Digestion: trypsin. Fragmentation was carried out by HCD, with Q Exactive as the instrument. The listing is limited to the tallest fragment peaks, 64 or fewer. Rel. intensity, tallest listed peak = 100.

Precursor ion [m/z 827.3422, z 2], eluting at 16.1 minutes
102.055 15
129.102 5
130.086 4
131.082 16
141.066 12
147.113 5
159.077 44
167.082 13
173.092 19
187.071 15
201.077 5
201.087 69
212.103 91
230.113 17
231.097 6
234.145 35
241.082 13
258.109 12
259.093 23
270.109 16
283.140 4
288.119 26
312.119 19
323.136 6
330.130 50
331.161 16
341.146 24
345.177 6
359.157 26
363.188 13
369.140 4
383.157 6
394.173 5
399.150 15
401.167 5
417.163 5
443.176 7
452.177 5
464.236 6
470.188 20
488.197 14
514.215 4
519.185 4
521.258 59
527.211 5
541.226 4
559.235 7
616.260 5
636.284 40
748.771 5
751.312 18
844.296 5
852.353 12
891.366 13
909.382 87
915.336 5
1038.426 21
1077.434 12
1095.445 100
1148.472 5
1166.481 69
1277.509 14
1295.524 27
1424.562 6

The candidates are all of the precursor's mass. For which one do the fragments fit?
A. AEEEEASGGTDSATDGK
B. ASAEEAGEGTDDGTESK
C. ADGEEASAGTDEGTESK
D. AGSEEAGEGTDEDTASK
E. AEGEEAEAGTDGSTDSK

Answer: B
For the b and y ions, the match counts are 3 for A, 20 for B, 7 for C, 3 for D and 4 for E.

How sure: secure
Fragment ions:
mz,ion
1095.445,y(11)
212.103,b(3)-18
909.382,y(9)
201.087,AE internal
1166.481,y(12)
521.258,y(5)
330.130,AEE internal
159.077,b(2)
636.284,y(6)
234.145,y(2)
1295.524,y(13)
288.119,SAE internal
359.157,b(4)
341.146,b(4)-18
259.093,EE internal
1038.426,y(10)
470.188,b(5)-18
312.119,AEE-18 internal
173.092,AE-28 internal
751.312,y(7)
230.113,b(3)
131.082,a(2)
331.161,a(4)
270.109,SAE-18 internal
102.055,imm E
187.071,GE internal
488.197,b(5)
1277.509,y(13)-18
363.188,y(3)
241.082,EE-18 internal
891.366,y(9)-18
852.353,y(8)
1077.434,y(11)-18
258.109,EAG internal
141.066,b(2)-18
559.235,b(6)
464.236,y(4)
345.177,y(3)-18
231.097,TE internal
1424.562,y(14)
147.113,y(1)
417.163,SAEE internal
616.260,b(7)
1148.472,y(12)-18
129.102,y(1)-18
401.167,AEEA internal
541.226,b(6)-18
130.086,y(1)-17